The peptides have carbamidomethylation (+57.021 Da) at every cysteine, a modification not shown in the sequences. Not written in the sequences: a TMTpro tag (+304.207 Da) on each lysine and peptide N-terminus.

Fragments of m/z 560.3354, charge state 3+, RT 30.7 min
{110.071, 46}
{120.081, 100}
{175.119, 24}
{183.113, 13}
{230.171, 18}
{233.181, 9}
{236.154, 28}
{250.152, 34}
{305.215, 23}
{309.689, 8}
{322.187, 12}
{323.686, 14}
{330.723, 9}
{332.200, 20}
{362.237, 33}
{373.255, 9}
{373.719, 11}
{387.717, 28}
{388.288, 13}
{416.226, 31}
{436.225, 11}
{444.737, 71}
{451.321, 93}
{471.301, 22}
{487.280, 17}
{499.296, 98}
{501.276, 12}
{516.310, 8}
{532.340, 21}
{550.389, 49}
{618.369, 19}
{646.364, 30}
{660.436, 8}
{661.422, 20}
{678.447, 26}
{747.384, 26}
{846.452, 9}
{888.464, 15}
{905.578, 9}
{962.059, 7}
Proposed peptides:
* GHFQGGIQVK, probability 99%
PTMs: only the fixed ones
Elemental formula: C64[13C]14H125N17[15N]4O19
Monoisotopic mass: 1677.9812 Da
Precursor mass error: +1.9 ppm
Intensity explained: 75%
Cleavages seen: 9 of 9
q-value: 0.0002
Taxon: Homo sapiens
Measured neutral mass: 1677.984 Da
Peak annotations: [(451.321, "y1"), (550.389, "y2"), (678.447, "y3"), (905.578, "y6"), (362.237, "b1"), (499.296, "b2"), (250.152, "b2^2"), (646.364, "b3"), (323.686, "b3^2"), (387.717, "b4^2"), (416.226, "b5^2"), (888.464, "b6"), (444.737, "b6^2"), (501.276, "b7^2"), (660.436, "y3-18"), (661.422, "y3-17"), (436.225, "b6-17^2"), (471.301, "a2"), (618.369, "a3"), (110.071, "immonium H"), (120.081, "immonium F"), (305.215, "tag ion")]

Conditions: The sample under study is from Homo sapiens. Experimental condition: material: cells. Proteolysis: trypsin. Fragmentation was carried out by HCD.